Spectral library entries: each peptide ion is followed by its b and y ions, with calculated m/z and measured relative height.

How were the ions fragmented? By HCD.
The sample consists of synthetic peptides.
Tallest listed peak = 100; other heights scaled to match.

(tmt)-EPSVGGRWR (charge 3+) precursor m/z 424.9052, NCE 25
<pre>
457.751 = 100 y8 2+,
543.298 = 68 b3,
359.213 = 43 b1,
175.119 = 30 y1,
456.759 = 28 b7 2+,
549.798 = 16 b8 2+,
642.366 = 11 b4,
631.342 = 9 y5,
361.198 = 8 y2,
365.709 = 7 y6 2+,
316.175 = 5 y5 2+,
456.266 = 5 b2,
574.321 = 4 y4,
699.387 = 3 b5,
259.153 = 2 y3 2+,
287.664 = 2 y4 2+,
756.409 = 2 b6,
914.495 = 1 y8
</pre>

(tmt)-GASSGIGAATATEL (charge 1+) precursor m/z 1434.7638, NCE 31
<pre>
830.457 = 100 b8,
901.494 = 85 b9,
702.398 = 82 b6,
1002.542 = 62 b10,
759.420 = 59 b7,
589.314 = 57 b5,
1073.579 = 42 b11,
1303.669 = 32 b13,
532.293 = 29 b4,
1174.627 = 27 b12,
358.229 = 22 b2,
445.261 = 21 b3,
287.192 = 11 b1,
362.192 = 2 y3,
846.457 = 2 y9,
261.145 = 1 y2
</pre>

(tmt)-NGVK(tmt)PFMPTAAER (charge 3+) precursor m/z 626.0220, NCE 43
<pre>
175.119 = 100 y1,
551.345 = 82 b6 2+,
429.284 = 78 b4 2+,
1019.498 = 76 y9,
644.336 = 57 y6,
616.865 = 55 b7 2+,
500.303 = 51 b3,
401.235 = 48 b2,
344.213 = 30 b1,
715.915 = 19 b9 2+,
446.236 = 17 y4,
775.377 = 17 y7,
922.445 = 13 y8,
851.474 = 11 b12 2+,
688.882 = 10 y10 2+,
304.162 = 9 y2,
547.283 = 9 y5,
751.434 = 9 b10 2+,
1376.756 = 8 y10,
375.199 = 5 y3,
477.810 = 5 b5 2+,
1232.723 = 4 b7
</pre>

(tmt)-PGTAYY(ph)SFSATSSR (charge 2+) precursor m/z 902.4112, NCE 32
<pre>
175.119 = 100 y1,
485.292 = 92 b3,
556.329 = 90 b4,
384.244 = 62 b2,
719.393 = 58 b5,
450.231 = 57 y4,
1319.530 = 54 y11,
1248.493 = 49 y10,
349.183 = 44 y3,
608.300 = 44 y6,
521.268 = 43 y5,
262.151 = 41 y2,
1629.703 = 40 b13,
1196.523 = 32 b8,
842.400 = 30 y8,
962.422 = 30 b6,
1354.592 = 23 b10,
1420.578 = 23 y12,
1477.599 = 22 y13,
1049.454 = 21 b7,
1085.430 = 21 y9,
755.368 = 14 y7,
1283.555 = 11 b9,
327.223 = 5 b1
</pre>

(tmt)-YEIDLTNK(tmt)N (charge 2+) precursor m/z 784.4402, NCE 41
<pre>
750.387 = 100 b4,
522.276 = 70 b2,
393.234 = 28 b1,
863.471 = 22 b5,
818.493 = 19 y5,
635.360 = 16 b3,
604.362 = 14 y3,
705.409 = 14 y4,
490.319 = 13 y2,
933.520 = 10 y6,
964.519 = 10 b6,
1046.604 = 8 y7,
1078.562 = 7 b7
</pre>